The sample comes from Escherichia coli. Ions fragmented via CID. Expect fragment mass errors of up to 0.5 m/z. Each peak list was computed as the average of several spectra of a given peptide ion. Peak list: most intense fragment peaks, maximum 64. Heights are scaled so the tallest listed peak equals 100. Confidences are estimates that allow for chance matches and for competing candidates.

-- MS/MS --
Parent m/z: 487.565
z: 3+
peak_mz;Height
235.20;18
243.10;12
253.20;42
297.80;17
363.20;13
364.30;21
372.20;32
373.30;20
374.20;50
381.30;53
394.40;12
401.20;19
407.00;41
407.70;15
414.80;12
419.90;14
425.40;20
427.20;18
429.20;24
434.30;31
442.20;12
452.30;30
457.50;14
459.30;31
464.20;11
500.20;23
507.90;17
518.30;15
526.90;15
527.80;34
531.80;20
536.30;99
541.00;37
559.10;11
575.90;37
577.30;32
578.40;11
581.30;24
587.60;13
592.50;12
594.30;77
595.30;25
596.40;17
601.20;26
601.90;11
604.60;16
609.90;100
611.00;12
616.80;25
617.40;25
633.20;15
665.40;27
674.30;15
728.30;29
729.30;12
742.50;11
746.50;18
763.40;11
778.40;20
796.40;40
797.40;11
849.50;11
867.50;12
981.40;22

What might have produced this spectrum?
ELFGADYANVQPH [secure]

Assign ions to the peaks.
253.20 -> y2, 381.30 -> y3, 594.30 -> y5, 297.80 -> y5++, 665.40 -> y6, 414.80 -> y7++, 507.90 -> y9++, 536.30 -> y10++, 609.90 -> y11++, 243.10 -> b2, 518.30 -> b5, 796.40 -> b7, 867.50 -> b8, 434.30 -> b8++, 981.40 -> b9, 541.00 -> b10++, 235.20 -> y2-H2O, 363.20 -> y3-H2O, 577.30 -> y5-NH3, 372.20 -> b3-H2O, 778.40 -> b7-H2O, 425.40 -> b8-H2O++, 578.40 -> y5-NH3 M+1, 595.30 -> y5 M+1, 797.40 -> b7 M+1

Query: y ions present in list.
y2, y3, y5, y6, y7, y9, y10 and y11.

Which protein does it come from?
Serine hydroxymethyltransferase (glyA, P0A825), residues 84 to 96.

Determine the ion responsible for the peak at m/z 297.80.
Peak m/z 297.80 -> y5++: the last 5 residues (NVQPH), charge 2+.

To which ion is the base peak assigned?
Peak m/z 609.90 -> y11++: the last 11 residues (FGADYANVQPH), charge 2+.